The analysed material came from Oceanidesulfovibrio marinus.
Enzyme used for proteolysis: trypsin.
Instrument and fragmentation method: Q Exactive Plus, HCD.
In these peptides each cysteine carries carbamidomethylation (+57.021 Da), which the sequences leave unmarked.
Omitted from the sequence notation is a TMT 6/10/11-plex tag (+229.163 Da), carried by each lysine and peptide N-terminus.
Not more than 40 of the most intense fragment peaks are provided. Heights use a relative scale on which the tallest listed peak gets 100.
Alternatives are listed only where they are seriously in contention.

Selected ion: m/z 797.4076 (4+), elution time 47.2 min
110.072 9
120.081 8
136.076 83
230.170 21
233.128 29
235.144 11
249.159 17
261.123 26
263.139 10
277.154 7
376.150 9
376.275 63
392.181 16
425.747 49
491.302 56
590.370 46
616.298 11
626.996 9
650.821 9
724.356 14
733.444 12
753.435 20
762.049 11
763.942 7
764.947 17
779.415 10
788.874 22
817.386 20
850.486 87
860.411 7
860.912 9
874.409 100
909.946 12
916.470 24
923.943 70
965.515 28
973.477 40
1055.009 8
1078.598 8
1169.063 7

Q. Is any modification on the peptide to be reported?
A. None to report.

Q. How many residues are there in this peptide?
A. Residue count: 24.

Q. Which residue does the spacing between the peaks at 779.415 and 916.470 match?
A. The two peaks differ by 137.055; this matches histidine (H), residue mass 137.059.

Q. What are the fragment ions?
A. 376.275 -> y1 | 491.302 -> y2 | 590.370 -> y3 | 753.435 -> y4 | 850.486 -> y5 | 425.747 -> y5 2+ | 965.515 -> y6 | 1078.598 -> y7 | 779.415 -> b5 | 916.470 -> b6 | 650.821 -> b10 2+ | 724.356 -> b11 2+ | 788.874 -> b12 2+ | 817.386 -> b13 2+ | 874.409 -> b14 2+ | 923.943 -> b15 2+ | 973.477 -> b16 2+ | 1055.009 -> b17 2+ | 1169.063 -> b19 2+ | 233.128 -> int(PY-CO) | 235.144 -> int(VY-CO) | 249.159 -> int(YI-CO) | 261.123 -> int(PY) | 263.139 -> int(VY) | 277.154 -> int(YI) | 376.150 -> int(DPY) | 392.181 -> int(YID) | 110.072 -> imm H | 120.081 -> imm F | 136.076 -> imm Y | 230.170 -> whole tag

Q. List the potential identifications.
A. FTTEAHPGETFEGNVVYIDPYVDK (near certain)

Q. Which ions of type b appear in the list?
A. b5, b6, b10, b11, b12, b13, b14, b15, b16, b17 and b19.

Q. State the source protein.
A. Efflux RND transporter periplasmic adaptor subunit (DQK91_16955, A0A6P1ZDY5), residues 302 to 325; number of other genes with the same peptide: 1.

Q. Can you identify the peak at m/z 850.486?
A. Peak m/z 850.486 -> y5: the last 5 residues (PYVDK), charge 1+.